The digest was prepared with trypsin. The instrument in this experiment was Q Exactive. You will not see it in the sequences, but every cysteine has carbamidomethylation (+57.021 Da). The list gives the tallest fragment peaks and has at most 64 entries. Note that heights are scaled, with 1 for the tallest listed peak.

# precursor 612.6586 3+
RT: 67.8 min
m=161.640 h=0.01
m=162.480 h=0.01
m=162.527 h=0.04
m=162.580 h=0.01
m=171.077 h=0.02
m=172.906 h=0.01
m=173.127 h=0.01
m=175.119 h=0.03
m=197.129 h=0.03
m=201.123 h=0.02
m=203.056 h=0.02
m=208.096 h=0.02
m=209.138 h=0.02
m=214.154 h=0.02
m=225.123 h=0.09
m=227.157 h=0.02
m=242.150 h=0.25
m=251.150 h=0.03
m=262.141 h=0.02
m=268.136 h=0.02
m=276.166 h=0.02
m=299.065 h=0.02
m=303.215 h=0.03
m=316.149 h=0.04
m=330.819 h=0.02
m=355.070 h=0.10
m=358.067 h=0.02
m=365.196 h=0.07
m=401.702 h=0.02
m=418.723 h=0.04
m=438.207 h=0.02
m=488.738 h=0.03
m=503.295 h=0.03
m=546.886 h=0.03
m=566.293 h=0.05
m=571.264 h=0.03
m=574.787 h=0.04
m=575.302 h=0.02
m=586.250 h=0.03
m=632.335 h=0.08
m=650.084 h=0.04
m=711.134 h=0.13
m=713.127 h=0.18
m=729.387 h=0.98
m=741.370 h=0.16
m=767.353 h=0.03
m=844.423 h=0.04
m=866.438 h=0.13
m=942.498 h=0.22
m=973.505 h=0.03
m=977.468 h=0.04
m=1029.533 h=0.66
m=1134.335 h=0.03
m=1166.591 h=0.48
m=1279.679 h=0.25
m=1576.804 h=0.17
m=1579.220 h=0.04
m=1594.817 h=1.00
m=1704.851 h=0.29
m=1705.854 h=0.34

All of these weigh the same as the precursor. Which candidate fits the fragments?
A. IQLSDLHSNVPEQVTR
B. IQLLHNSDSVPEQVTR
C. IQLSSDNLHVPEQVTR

The answer is A, IQLSDLHSNVPEQVTR.

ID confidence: 99%
Explained peaks:
  173.127 internal LS-CO
  175.119 y1
  197.129 internal VP
  201.123 internal LS
  214.154 a2
  225.123 b2-NH3
  242.150 b2
  251.150 internal LH
  276.166 y2
  316.149 internal LSD
  365.196 y6++
  438.207 internal HSNV
  503.295 y4
  632.335 y5
  729.387 y6
  741.370 y13++
  942.498 y8
  1029.533 y9
  1166.591 y10
  1279.679 y11
  1576.804 y14-H2O
  1594.817 y14
  1704.851 y15-H2O
  1705.854 y15-NH3